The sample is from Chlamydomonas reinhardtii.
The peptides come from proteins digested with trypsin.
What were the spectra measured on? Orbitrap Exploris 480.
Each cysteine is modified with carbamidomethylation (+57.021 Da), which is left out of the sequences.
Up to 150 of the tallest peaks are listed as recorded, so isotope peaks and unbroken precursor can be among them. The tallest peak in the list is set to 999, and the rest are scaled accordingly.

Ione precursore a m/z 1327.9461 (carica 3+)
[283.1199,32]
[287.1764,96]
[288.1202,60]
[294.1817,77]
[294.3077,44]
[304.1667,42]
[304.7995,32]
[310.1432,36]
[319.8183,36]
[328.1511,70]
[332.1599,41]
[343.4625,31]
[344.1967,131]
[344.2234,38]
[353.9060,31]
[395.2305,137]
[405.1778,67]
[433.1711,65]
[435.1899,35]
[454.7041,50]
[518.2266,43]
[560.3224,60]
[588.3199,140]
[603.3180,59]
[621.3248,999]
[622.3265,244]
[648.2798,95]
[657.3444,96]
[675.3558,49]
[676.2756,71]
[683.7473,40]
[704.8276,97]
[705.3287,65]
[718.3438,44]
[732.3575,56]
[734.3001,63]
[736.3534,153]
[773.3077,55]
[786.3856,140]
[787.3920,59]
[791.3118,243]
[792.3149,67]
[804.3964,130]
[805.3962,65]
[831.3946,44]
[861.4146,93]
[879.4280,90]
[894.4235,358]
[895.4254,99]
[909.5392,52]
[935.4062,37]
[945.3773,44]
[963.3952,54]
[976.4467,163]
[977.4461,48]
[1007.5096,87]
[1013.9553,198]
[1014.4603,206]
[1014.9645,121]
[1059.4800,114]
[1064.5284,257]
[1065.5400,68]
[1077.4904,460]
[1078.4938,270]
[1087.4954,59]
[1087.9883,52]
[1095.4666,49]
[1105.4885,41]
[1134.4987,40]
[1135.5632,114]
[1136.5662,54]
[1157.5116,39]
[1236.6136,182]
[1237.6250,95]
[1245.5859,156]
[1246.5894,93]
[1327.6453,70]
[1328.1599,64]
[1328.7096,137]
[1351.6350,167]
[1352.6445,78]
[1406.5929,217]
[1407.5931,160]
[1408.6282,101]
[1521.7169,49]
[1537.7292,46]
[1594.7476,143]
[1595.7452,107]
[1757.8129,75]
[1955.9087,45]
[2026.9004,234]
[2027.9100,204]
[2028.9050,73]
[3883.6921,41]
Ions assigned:
294.18  y2 +FK
395.23  y3 +T
621.32  y5 +PE
736.35  y6 +D
894.42  y8 +SA
1007.51  y9 +L
1064.53  y10 +G
1135.56  y11 +A
1236.61  y12 +T
1351.64  y13 +D
1537.73  y14 +W
1594.75  y15 +G
1757.81  y16 +Y
2026.90  y19 +PGD
1013.96  y19++
1087.50  y20++ +F
287.18  b2 +[Delta:H(2)C(2)]-FL
344.20  b3 +G
588.32  b5 +PF
675.36  b6 +S
804.40  b7 +E
861.41  b8 +G
976.45  b9 +D
1077.49  b10 +T
1245.59  b12 +PA
1408.63  b13 +Y
1521.72  b14 +L
1955.91  b18
603.32  y5-H2O
718.34  y6-H2O
657.34  b6-H2O
786.39  b7-H2O
1059.48  b10-H2O
560.32  a5
288.12  int. TGE
310.14  int. PET-H2O
328.15  int. PET
332.16  int. PFS
433.17  int. PGDY
435.19  int. TGEF
518.23  int. PFSEG
676.28  int. PGDYGW
622.33  y5 isotope
787.39  b7-H2O isotope
805.40  b7 isotope
895.43  y8 isotope
977.45  b9 isotope
1014.46  y19++ isotope
1014.96  y19++ 2nd isotope
1065.54  y10 isotope
1078.49  b10 isotope
1087.99  y20++ isotope
1136.57  y11 isotope
1237.63  y12 isotope
1246.59  b12 isotope
1352.64  y13 isotope
1595.75  y15 isotope
2027.91  y19 isotope
2028.91  y19 2nd isotope
Plausible peptides:
1. [Delta:H(2)C(2)]-FLGPFSEGDTPAYLTGEFPGDYGWDTAGLSADPETFK	0.85
Theoretical neutral mass: 3980.7945 Da | Precursor error: +5.5 ppm | Observed mass: 3980.816 Da | Residues whose order the peaks leave open: F1-L2, P4-F5, P11-A12, T15-E17, P19-D21, S30-A31, P33-E34, F36-K37